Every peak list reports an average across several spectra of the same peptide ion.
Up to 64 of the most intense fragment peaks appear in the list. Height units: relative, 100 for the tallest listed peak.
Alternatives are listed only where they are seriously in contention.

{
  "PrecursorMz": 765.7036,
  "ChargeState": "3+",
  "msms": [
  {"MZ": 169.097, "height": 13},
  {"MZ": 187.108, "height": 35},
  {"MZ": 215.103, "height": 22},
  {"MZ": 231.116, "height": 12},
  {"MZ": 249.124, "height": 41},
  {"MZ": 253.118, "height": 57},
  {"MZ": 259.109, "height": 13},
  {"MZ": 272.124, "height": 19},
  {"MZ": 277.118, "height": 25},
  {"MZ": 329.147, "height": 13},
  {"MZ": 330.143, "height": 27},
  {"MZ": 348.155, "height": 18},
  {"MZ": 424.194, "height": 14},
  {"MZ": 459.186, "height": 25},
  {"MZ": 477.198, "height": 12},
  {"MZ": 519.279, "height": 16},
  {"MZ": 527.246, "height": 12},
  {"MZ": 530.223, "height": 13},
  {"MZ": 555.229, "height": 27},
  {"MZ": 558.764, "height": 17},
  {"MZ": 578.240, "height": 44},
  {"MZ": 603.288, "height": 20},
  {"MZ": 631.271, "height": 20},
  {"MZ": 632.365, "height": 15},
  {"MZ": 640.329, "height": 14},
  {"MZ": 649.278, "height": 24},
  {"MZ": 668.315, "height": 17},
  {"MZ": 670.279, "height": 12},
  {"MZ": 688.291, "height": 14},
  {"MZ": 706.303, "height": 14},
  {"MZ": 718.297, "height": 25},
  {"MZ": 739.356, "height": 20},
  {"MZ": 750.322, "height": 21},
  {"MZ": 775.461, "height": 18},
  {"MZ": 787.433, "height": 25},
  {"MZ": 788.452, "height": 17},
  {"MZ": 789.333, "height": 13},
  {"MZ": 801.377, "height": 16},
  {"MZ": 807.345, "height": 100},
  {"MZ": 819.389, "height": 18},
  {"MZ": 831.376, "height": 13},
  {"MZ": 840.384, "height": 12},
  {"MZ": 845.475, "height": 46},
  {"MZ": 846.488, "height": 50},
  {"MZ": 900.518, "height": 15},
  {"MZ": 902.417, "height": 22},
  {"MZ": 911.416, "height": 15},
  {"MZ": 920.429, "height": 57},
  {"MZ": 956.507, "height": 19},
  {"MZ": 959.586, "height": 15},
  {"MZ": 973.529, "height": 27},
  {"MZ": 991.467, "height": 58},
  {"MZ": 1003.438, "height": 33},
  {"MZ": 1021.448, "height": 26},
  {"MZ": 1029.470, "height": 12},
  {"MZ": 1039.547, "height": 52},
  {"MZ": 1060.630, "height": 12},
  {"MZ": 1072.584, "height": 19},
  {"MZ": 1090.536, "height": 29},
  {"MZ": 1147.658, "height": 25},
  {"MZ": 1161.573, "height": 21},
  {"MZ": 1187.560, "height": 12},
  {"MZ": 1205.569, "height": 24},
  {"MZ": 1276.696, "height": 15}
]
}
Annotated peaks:
* 249.12 = a2
* 253.12 = y2
* 259.11 = b2-H2O
* 272.12 = AEA internal
* 277.12 = b2
* 330.14 = b3-H2O
* 348.16 = b3
* 459.19 = b4-H2O
* 477.20 = b4
* 530.22 = b5-H2O
* 578.24 = y5
* 631.27 = b6-H2O
* 649.28 = b6
* 688.29 = b7-H2O
* 706.30 = b7
* 750.32 = y7
* 789.33 = y8-H2O
* 801.38 = b8-H2O
* 807.35 = y8
* 819.39 = b8
* 902.42 = y9-H2O
* 920.43 = y9
* 991.47 = y10
* 1003.44 = b10-H2O
* 1021.45 = b10
* 1090.54 = y11
* 1161.57 = y12
* 1187.56 = b12-H2O
* 1205.57 = b12
Top candidate: EFAEATGIDSLAVAIGTAHGMYA (prob. 99%)
Monoisotopic mass: 2294.0889 Da
Explained intensity: 53%
Bonds covered: 15 of 22
Species: Escherichia coli
Order taken from the database: E1-F2, A5-T6, D9-S10, T17-A18, H19-M21, Y22-A23

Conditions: Organism(s): Escherichia coli. The fragmentation method was HCD.